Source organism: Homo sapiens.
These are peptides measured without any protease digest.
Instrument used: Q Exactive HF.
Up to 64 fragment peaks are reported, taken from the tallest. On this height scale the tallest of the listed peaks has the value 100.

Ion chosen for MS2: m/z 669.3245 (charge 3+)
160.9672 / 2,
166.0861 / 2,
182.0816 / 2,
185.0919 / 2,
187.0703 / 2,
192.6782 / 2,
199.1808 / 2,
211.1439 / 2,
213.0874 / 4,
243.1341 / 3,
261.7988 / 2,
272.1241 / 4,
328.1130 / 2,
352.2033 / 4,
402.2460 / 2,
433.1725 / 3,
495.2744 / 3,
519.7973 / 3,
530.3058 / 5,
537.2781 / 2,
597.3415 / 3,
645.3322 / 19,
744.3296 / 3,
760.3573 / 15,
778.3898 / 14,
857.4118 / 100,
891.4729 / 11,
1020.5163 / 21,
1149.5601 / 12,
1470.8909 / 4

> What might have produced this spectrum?
* LLMHPDALEEPDDQNRI, 0.99

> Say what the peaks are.
mz,ion
857.4118,y7
1020.5163,b9
645.3322,y5
760.3573,y6
778.3898,b7
1149.5601,b10
891.4729,b8
530.3058,y4
213.0874,PD internal
243.1341,LE internal
495.2744,b4
328.1130,PDD internal
402.2460,y3
199.1808,a2
185.0919,PD-CO internal
187.0703,DA internal

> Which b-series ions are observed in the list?
b4, b7, b8, b9 and b10.

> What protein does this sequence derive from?
Low affinity immunoglobulin gamma Fc region receptor II-b (FCGR2B, P31994), residues 294 to 310.

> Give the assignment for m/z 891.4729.
m/z 891.4729 is assigned as b8, that is, the first 8 residues (LLMHPDAL), charge 1+.